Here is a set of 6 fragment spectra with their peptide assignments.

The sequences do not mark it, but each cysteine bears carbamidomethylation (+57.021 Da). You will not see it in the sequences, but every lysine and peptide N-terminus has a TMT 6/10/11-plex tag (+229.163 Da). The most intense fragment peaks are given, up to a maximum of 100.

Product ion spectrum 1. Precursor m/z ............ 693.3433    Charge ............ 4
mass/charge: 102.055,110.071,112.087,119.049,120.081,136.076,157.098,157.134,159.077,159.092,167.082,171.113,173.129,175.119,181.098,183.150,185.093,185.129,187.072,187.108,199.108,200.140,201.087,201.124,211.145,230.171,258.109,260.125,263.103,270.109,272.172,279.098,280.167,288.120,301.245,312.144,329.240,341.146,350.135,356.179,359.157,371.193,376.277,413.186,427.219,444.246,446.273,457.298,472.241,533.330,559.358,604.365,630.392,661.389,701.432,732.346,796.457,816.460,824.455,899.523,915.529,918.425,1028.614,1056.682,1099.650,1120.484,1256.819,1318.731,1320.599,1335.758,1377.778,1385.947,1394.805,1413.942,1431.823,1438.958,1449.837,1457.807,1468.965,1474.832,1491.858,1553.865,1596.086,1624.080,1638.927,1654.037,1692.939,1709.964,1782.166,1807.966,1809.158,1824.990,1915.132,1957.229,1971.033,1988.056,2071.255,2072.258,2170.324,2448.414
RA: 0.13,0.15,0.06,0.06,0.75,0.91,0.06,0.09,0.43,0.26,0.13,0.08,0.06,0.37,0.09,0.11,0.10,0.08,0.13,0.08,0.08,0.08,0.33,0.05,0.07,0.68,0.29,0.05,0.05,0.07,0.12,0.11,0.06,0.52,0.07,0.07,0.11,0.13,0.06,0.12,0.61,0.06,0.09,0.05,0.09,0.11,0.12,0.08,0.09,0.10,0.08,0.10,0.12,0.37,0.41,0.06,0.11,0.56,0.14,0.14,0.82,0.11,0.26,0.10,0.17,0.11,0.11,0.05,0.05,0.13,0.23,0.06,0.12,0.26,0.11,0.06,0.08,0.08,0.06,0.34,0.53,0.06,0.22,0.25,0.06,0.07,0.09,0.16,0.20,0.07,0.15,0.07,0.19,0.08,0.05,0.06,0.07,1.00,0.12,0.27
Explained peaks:
  175.119 y1
  732.346 y5
  918.425 y6
  1120.484 y8
  1320.599 y10
  329.240 b1
  533.330 b3
  604.365 b4
  661.389 b5
  824.455 b6
  301.245 a1
  796.457 a6
  102.055 E immonium
  110.071 H immonium
  112.087 R-NH3 immonium
  120.081 F immonium
  136.076 Y immonium
  159.092 W immonium
  230.171 whole tag
Call: VFGAGYPSLPTMTVSDWYEQHR
Probability correct: 0.90

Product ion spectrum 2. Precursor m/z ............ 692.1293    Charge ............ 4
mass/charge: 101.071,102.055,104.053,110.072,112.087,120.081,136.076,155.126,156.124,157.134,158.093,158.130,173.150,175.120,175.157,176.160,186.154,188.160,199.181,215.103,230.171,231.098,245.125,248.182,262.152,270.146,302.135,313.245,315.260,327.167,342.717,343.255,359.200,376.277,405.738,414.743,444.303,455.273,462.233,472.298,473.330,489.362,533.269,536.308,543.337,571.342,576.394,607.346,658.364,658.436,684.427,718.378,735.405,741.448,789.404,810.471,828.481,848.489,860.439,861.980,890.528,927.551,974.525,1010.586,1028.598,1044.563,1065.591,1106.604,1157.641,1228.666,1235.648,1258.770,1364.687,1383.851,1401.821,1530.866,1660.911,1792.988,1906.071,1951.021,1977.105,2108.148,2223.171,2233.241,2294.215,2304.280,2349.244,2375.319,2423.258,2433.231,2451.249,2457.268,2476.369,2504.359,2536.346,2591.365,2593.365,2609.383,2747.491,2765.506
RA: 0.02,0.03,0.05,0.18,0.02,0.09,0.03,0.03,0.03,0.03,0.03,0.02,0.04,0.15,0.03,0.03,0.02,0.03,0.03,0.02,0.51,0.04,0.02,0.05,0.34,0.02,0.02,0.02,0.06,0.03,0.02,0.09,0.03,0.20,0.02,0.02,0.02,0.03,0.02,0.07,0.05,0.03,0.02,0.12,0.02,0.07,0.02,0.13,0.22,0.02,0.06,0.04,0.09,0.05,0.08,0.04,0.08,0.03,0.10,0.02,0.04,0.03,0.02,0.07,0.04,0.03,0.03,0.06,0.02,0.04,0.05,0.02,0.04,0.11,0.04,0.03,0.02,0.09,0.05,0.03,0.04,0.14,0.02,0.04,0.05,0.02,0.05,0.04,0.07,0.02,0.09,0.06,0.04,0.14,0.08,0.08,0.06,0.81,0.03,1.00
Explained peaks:
  175.120 y1
  262.152 y2
  462.233 y4
  533.269 y5
  890.528 y6
  1106.604 y8
  1235.648 y9
  1364.687 y10
  1792.988 y12
  1906.071 y13
  1977.105 y14
  2108.148 y15
  2223.171 y16
  2294.215 y17
  2423.258 y18
  343.255 b1
  472.298 b2
  543.337 b3
  658.364 b4
  789.404 b5
  860.439 b6
  1044.563 b8
  1401.821 b9
  1530.866 b10
  2233.241 b14
  2304.280 b15
  2375.319 b16
  2504.359 b17
  158.093 y1-NH3
  245.125 y2-NH3
  315.260 a1
  444.303 a2
  2476.369 a17
  2765.506 p
  102.055 E immonium
  104.053 M immonium
  112.087 R-NH3 immonium
  230.171 whole tag
Call: LEADMALAKEESEKAAESR
Probability correct: 0.99

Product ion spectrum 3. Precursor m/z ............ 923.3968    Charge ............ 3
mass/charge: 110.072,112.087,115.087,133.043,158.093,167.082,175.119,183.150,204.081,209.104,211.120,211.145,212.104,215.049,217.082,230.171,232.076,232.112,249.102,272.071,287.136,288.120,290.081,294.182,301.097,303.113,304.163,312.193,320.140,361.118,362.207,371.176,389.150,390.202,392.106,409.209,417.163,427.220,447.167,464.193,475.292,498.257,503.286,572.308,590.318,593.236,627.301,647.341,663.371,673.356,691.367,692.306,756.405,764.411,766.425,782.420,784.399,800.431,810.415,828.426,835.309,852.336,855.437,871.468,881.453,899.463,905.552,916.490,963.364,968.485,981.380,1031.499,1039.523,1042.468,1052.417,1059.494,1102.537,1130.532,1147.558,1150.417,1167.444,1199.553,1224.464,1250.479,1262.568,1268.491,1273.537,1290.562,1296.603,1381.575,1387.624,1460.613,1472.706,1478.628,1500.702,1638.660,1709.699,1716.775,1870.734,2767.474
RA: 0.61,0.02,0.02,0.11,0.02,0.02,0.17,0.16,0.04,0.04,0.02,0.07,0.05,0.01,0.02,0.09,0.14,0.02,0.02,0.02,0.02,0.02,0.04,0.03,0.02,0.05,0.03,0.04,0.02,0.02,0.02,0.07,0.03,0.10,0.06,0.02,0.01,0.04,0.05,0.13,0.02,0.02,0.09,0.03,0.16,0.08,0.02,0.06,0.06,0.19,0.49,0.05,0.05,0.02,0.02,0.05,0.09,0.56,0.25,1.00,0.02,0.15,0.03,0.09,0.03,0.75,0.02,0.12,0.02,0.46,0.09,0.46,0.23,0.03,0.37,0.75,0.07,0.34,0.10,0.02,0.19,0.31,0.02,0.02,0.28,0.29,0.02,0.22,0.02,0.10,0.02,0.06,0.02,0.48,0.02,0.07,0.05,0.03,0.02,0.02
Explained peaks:
  175.119 y1
  304.163 y2
  464.193 y3
  593.236 y4
  692.306 y5
  852.336 y6
  981.380 y7
  1052.417 y8
  1167.444 y9
  1268.491 y10
  1381.575 y11
  1478.628 y12
  1638.660 y13
  1709.699 y14
  390.202 b1
  503.286 b2
  590.318 b3
  691.367 b4
  828.426 b5
  899.463 b6
  1059.494 b7
  1130.532 b8
  1290.562 b9
  1387.624 b10
  1500.702 b11
  1716.775 b13
  158.093 y1-NH3
  287.136 y2-NH3
  447.167 y3-NH3
  288.120 y4-H2O(2+)
  835.309 y6-NH3
  963.364 y7-H2O
  1150.417 y9-NH3
  1250.479 y10-H2O
  1460.613 y12-H2O
  572.308 b3-H2O
  673.356 b4-H2O
  810.415 b5-H2O
  881.453 b6-H2O
  362.207 a1
  475.292 a2
  663.371 a4
  800.431 a5
  871.468 a6
  1031.499 a7
  1102.537 a8
  1262.568 a9
  1472.706 a11
  183.150 int. PL-CO
  204.081 int. AC-CO
  209.104 int. HA
  211.145 int. PL
  217.082 int. TD
  232.076 int. AC
  272.071 int. EC-H2O
  290.081 int. EC
  294.182 int. PLT-H2O
  303.113 int. ACA
  312.193 int. PLT
  361.118 int. AEC
  371.176 int. CPL
  389.150 int. ECV
  392.106 int. CAC
  417.163 int. TDAE
  427.220 int. PLTD
  498.257 int. PLTDA
  627.301 int. PLTDAE
  110.072 H immonium
  112.087 R-NH3 immonium
  133.043 C(cam) immonium
  230.171 whole tag
Call: CLSTHACACPLTDAECVECER
Probability correct: 0.99

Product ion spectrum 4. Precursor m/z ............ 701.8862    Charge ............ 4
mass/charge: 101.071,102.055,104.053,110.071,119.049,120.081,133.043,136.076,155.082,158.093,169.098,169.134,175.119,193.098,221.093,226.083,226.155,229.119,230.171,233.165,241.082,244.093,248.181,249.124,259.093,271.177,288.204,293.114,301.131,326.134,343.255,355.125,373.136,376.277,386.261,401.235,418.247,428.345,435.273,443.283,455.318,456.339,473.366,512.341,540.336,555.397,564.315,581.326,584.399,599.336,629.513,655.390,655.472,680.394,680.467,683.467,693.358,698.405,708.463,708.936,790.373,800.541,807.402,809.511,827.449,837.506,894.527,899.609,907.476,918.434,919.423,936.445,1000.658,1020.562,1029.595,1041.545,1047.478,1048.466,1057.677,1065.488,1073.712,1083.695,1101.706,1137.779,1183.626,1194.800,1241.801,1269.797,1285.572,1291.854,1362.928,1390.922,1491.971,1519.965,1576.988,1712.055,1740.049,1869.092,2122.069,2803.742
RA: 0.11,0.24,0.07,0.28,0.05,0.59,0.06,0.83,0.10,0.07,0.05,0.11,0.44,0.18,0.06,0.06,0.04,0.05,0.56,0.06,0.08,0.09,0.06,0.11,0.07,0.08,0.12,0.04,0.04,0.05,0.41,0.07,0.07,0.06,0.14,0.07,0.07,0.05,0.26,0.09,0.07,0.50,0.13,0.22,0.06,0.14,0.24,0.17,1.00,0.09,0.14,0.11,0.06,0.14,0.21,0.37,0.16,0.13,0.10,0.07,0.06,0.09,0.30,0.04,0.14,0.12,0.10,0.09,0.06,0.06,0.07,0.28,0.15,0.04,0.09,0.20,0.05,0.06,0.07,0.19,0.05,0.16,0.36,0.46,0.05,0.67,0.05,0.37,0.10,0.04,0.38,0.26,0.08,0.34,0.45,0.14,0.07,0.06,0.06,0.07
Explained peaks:
  175.119 y1
  288.204 y2
  435.273 y3
  564.315 y4
  693.358 y5
  807.402 y6
  936.445 y7
  1065.488 y8
  1285.572 y10
  2122.069 y16
  343.255 b1
  456.339 b2
  584.399 b3
  683.467 b4
  1137.779 b6
  1194.800 b7
  1291.854 b8
  1390.922 b9
  1519.965 b10
  1576.988 b11
  1740.049 b12
  1869.092 b13
  158.093 y1-NH3
  271.177 y2-NH3
  418.247 y3-NH3
  790.373 y6-NH3
  918.434 y7-H2O
  919.423 y7-NH3
  1047.478 y8-H2O
  1048.466 y8-NH3
  428.345 a2
  655.472 a4
  1362.928 a9
  1491.971 a10
  1712.055 a12
  155.082 int. GP
  193.098 int. GY-CO
  221.093 int. GY
  226.083 int. EN-H2O
  229.119 int. VE
  241.082 int. EE-H2O
  244.093 int. EN
  259.093 int. EE
  293.114 int. YE
  355.125 int. EEN-H2O
  373.136 int. EEN
  455.318 int. PK
  512.341 int. PKG
  708.463 int. PKGPV
  837.506 int. PKGPVE
  101.071 Q immonium
  102.055 E immonium
  120.081 F immonium
  136.076 Y immonium
  230.171 whole tag
Call: LIQVPKGPVEGYEENEEFLR
Probability correct: 0.99

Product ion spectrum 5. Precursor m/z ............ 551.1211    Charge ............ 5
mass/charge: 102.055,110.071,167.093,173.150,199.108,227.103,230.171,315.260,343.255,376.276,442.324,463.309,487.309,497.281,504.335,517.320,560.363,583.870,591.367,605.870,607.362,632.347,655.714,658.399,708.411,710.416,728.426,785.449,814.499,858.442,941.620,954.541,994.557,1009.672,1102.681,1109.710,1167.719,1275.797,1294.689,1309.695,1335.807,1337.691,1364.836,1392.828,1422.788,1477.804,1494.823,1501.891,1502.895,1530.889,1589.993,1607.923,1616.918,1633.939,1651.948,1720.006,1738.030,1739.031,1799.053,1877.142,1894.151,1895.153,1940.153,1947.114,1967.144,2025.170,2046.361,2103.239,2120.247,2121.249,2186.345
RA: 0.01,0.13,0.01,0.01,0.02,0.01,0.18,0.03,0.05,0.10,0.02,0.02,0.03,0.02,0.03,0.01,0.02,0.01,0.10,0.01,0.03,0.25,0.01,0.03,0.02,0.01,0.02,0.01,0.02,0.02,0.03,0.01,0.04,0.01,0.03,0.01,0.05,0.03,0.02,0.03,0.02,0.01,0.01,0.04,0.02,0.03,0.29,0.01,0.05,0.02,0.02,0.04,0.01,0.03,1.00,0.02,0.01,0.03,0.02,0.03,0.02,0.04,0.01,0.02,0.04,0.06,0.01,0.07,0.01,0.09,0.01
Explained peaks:
  376.276 y1
  504.335 y2
  591.367 y3
  728.426 y4
  785.449 y5
  1894.151 y11
  2120.247 y13
  343.255 b1
  517.320 b3
  632.347 b4
  858.442 b6
  1799.053 b10
  1967.144 b12
  487.309 y2-NH3
  710.416 y4-H2O
  315.260 a1
  941.620 int. EPKK
  1109.710 int. PKKEPA
  1167.719 int. PEPKKE
  102.055 E immonium
  110.071 H immonium
  230.171 whole tag
  1895.153 y11 13C
Call: LSSDPEPKKEPAGHSQK
Probability correct: 0.99

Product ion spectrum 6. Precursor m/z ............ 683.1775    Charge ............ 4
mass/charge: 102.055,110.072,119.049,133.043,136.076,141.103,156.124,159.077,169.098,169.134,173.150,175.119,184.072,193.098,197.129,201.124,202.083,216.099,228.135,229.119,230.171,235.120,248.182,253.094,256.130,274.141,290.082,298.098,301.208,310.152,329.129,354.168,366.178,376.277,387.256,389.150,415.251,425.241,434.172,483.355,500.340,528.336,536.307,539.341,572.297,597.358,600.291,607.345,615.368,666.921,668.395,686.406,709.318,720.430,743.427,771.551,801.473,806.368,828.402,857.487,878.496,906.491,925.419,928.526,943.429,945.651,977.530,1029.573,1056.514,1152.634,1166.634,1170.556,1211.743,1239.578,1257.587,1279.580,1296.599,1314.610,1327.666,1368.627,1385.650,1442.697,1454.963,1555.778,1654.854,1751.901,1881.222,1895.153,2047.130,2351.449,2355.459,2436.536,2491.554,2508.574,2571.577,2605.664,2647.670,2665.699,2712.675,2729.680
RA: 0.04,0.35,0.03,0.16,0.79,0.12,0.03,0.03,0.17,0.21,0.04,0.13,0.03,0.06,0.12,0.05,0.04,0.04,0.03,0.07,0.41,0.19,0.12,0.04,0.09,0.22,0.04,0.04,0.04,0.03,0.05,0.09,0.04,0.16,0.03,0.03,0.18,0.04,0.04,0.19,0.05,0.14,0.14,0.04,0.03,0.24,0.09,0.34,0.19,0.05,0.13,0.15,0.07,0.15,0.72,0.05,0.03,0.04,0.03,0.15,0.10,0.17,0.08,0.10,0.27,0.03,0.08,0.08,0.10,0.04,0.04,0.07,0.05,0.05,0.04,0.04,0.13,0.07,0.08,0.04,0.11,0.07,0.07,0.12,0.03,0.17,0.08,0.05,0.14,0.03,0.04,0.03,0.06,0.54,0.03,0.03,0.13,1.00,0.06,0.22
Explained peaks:
  175.119 y1
  301.208 b1
  771.551 b3
  1211.743 b7
  1454.963 y9-CH4SO
  1895.153 y13-CH4SO
  597.358 b7-H2O(2+)
  2729.680 p
  102.055 E immonium
  230.171 whole tag
Call: ALKPEVDKLNIM[+15.9949]AAKR
Probability correct: 0.90

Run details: Taxonomy: Homo sapiens. Digest: trypsin. Instrument = Q Exactive HF-X. These are deconvoluted peaks, so an ion of higher charge, the precursor included, can appear at its 1+ m/z.